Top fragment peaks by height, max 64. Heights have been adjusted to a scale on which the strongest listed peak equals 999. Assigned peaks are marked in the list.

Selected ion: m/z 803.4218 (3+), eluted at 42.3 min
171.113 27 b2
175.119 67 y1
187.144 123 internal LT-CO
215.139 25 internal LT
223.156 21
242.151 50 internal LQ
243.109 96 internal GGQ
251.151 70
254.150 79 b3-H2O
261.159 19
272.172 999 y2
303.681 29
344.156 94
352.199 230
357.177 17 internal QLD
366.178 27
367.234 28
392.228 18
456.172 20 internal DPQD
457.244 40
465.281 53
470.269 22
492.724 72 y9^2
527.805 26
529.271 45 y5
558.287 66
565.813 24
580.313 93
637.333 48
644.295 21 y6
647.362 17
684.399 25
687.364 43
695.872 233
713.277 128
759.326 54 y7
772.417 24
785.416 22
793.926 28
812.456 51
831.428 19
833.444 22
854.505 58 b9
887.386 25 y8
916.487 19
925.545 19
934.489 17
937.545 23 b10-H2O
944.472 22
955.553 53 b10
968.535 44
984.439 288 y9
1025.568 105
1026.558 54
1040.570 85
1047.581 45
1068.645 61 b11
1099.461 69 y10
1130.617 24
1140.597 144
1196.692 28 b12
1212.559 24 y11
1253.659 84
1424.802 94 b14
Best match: GLTVGGQKITLQLDPQDDAADPR (secure)
Modified residues: none | Calculated mass: 2407.2343 Da | Precursor error: +3.8 ppm | Share of listed intensity explained: 53% | Cleavages seen: 13 of 22 | Observed mass: 2407.244 Da | Order not shown by the fragments: G1-L2, T3-I9, A19-D21

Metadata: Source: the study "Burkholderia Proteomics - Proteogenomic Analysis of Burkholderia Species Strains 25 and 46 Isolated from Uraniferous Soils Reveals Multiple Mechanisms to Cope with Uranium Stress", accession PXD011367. The biological material was derived from Burkholderia sp. H5.7(2011). Conditions of this sample: strain: SRS-46; genome: SAMN08567954; material: cells; treatment: uranyl nitrate; dose: 1000 µM uranium; time: 1 day; medium: 4 M medium with 0.04% yeast extract. The digest was prepared with trypsin. Acquisition instrument: Q Exactive.